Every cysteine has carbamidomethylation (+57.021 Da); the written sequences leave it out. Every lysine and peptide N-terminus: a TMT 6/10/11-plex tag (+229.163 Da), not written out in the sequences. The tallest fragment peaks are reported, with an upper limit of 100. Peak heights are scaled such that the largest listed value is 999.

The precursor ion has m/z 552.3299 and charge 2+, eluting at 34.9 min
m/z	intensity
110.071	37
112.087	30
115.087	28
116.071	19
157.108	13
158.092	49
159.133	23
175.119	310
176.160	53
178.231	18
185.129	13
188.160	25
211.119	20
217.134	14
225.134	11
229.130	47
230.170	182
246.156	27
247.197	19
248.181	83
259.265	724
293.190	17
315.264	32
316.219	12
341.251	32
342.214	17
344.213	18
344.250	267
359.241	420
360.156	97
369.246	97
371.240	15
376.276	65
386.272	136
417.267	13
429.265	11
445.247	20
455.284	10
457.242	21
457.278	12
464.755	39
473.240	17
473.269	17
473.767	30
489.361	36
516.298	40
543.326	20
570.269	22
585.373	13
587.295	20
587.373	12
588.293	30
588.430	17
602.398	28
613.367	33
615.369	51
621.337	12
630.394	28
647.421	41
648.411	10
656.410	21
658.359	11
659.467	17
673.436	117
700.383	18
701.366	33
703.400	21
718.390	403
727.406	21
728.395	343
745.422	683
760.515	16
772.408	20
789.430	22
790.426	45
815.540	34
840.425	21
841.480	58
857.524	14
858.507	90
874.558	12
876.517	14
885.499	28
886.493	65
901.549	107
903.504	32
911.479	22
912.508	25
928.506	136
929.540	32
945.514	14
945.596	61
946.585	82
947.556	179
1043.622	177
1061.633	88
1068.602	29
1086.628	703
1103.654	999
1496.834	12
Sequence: RPFDIAR (confidence 99%)
Modifications: only the fixed ones
Precursor mass error: +0.2 ppm
Organism: Bacillus subtilis
Order not shown by the fragments: none
Peaks accounted for: 112.087 [immonium R-NH3], 157.108 [y1-H2O], 158.092 [y1-NH3], 175.119 [y1], 229.130 [y2-NH3], 230.170 [cleaved tag], 246.156 [y2], 342.214 [y3-NH3], 359.241 [y3], 360.156 [int PFD], 386.272 [b1], 457.242 [y4-NH3], 473.240 [int PFDI], 543.326 [precursor-H2O 2+], 602.398 [a3], 613.367 [b3-NH3], 621.337 [y5], 630.394 [b3], 700.383 [y6-H2O], 701.366 [y6-NH3], 718.390 [y6], 727.406 [b4-H2O], 728.395 [b4-NH3], 745.422 [b4], 841.480 [b5-NH3], 858.507 [b5], 901.549 [a6], 912.508 [b6-NH3], 929.540 [b6], 1103.654 [precursor]

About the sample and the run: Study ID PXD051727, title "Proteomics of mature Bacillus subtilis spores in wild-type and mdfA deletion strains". Organism of origin: Bacillus subtilis PY79. Sample conditions: strain: PY79; material: mature spores; extract: high pH reversed-phase peptide fraction; fraction: 6. Protein cleavage by trypsin. MS used: Orbitrap Fusion.